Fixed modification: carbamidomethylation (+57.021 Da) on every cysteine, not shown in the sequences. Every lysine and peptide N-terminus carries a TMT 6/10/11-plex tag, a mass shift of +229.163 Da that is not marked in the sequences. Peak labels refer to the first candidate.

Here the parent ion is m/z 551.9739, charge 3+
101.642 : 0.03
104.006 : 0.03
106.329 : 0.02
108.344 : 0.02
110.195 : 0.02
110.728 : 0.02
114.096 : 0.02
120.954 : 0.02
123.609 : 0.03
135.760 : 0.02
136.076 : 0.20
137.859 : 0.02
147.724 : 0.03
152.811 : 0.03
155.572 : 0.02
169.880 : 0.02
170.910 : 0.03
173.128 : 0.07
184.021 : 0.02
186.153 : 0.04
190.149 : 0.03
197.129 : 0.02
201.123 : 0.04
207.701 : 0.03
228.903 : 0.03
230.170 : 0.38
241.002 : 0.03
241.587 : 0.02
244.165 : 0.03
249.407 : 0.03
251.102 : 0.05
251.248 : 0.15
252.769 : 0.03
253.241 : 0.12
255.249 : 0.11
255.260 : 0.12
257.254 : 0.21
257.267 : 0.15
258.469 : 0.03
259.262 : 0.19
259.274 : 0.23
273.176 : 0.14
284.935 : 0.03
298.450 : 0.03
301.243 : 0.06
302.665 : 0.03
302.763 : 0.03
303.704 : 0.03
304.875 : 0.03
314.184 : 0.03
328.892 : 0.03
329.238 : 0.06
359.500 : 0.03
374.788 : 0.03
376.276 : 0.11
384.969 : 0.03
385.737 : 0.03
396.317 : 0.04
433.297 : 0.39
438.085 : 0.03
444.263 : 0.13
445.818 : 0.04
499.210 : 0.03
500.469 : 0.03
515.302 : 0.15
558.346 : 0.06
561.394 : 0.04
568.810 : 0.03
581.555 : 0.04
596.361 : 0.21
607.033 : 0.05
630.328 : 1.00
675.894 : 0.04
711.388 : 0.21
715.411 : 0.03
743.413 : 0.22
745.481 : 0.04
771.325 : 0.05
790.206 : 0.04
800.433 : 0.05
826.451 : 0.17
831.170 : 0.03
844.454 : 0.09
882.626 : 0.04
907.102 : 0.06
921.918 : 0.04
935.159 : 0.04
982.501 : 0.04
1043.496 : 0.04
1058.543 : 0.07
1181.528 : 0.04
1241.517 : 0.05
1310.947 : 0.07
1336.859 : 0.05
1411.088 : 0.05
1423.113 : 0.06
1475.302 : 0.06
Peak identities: 630.328 b4, 433.297 y2, 230.170 intact tag, 743.413 b5, 711.388 y4, 596.361 y3, 136.076 Imm-Y, 826.451 b6-H2O, 515.302 b3, 444.263 b2, 376.276 y1, 844.454 b6, 173.128 internal TV-CO, 329.238 b1, 301.243 a1, 201.123 internal TV
Call: VDADLTVDYGK, 0.99
Formula: C68[13C]8H122N14[15N]2O24; Calculated mass: 1652.9027 Da; Error: -1.7 ppm; Cleavages seen: 10 of 10; Species: Mytilus galloprovincialis; Order not fixed by the main ion series: none

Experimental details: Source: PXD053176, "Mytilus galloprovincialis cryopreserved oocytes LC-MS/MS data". Sample origin: Mytilus galloprovincialis. Conditions of this sample: material: oocytes; multiplexed conditions: seawater control, DMSO 1.5 M, ethylene glycol 1.5 M, each cryoprotectant with flash freezing or monitored slow freezing; fraction: 3. The protein sample was treated with trypsin for digestion. MS instrument: LTQ Orbitrap Elite.